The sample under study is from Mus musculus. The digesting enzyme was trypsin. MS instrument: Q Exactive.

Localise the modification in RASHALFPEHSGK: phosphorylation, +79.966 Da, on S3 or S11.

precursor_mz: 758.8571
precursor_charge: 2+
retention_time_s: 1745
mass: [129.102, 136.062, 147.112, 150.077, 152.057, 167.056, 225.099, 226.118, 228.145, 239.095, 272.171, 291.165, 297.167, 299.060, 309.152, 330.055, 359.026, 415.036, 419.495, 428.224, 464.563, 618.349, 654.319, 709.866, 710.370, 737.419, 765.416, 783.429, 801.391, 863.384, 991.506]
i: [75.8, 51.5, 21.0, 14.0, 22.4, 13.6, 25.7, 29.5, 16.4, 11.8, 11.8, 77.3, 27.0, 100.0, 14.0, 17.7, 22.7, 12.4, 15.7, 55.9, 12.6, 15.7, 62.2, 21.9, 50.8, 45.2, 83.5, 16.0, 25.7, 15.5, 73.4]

S3 accounts for y3+ at 291.165, y4+ at 428.224 and y6+ at 654.319, which S11 cannot do. S3 bears the modification, and the peptide is RAS[Phospho]HALFPEHSGK.

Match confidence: 0.99
What each peak is:
147.11 → y1+
291.17 → y3+
428.22 → y4+
654.32 → y6+
801.39 → y7+
228.15 → b2+
863.38 → b7+
129.10 → y1-H2O+
297.17 → b3-H3PO4+
618.35 → b6-H3PO4+
765.42 → b7-H3PO4+
991.51 → b9-H3PO4+
709.87 → precursor-H3PO4++
225.10 → int(HS)